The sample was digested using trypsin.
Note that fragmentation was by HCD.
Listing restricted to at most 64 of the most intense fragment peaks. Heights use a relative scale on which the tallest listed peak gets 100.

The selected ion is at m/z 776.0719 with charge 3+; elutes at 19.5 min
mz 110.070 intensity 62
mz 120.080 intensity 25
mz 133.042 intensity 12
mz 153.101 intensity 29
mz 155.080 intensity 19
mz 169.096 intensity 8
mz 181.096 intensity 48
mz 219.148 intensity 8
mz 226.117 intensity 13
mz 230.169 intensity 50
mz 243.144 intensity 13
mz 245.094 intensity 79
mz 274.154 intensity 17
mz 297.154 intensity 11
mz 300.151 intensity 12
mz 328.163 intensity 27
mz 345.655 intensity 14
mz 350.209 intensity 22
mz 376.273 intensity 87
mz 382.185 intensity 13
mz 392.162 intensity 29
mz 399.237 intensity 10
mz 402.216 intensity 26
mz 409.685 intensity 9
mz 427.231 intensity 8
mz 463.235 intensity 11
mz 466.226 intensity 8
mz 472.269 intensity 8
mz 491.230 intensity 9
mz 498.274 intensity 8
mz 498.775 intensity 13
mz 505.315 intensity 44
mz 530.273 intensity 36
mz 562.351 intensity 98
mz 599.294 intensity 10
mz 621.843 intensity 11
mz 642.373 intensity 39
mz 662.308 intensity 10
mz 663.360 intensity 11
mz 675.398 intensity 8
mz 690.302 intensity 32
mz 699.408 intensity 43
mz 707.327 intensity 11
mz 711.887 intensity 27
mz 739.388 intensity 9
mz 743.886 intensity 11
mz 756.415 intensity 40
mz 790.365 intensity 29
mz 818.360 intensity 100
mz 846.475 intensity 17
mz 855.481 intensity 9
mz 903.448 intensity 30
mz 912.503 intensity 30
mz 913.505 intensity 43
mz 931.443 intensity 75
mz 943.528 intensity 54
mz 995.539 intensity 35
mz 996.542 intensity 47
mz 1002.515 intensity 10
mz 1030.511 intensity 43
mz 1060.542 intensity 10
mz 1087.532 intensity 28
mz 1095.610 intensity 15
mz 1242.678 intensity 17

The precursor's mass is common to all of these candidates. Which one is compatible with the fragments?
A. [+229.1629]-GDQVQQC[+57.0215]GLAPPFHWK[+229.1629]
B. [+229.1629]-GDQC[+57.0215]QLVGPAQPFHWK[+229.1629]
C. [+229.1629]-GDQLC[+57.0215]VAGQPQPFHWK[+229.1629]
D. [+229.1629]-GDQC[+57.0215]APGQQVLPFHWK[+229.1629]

(B)
Compare the matched b and y ions: 9 for A, 14 for B, 10 for C and 11 for D.

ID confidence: very high, 99%
Labelled peaks: 110.070 -> imm. H; 120.080 -> imm. F; 133.042 -> imm. C(cam); 155.080 -> int GP; 169.096 -> int PA; 226.117 -> int QP; 230.169 -> whole tag; 297.154 -> int PAQ; 350.209 -> y(3)^2; 376.273 -> y(1); 382.185 -> int PFH; 402.216 -> b(2); 472.269 -> y(5)^2; 530.273 -> b(3); 562.351 -> y(2); 662.308 -> a(4); 690.302 -> b(4); 699.408 -> y(3); 790.365 -> a(5); 818.360 -> b(5); 846.475 -> y(4); 903.448 -> a(6); 931.443 -> b(6); 943.528 -> y(5); 1002.515 -> a(7); 1030.511 -> b(7); 1087.532 -> b(8)